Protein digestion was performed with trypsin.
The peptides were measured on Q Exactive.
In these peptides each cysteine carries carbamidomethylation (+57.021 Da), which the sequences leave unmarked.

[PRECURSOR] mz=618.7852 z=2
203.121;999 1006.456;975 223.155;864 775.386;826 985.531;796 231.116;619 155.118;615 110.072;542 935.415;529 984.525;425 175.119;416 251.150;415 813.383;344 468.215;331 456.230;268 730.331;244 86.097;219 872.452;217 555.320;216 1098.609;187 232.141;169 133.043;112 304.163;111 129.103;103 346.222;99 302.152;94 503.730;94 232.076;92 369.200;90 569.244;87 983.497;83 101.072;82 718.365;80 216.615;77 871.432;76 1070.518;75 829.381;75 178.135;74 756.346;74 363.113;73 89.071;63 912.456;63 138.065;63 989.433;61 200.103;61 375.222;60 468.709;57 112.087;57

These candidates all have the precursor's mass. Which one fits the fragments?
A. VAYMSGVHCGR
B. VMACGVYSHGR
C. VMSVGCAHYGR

Choose B, VMACGVYSHGR. The b and y ions that match come to 3 for A, 13 for B and 7 for C.

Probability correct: 99%
Assignments: a2 = 203.121, y9 = 1006.456, y7 = 775.386, b2 = 231.116, immonium H = 110.072, y8 = 935.415, y1 = 175.119, y8²⁺ = 468.215, y4 = 456.230, y2 = 232.141, immonium C(cam) = 133.043, b3 = 302.152, y9²⁺ = 503.730, int. AC = 232.076, y3 = 369.200, y10²⁺ = 569.244, y6 = 718.365, int. MAC = 363.113, y9-NH3 = 989.433, immonium R-NH3 = 112.087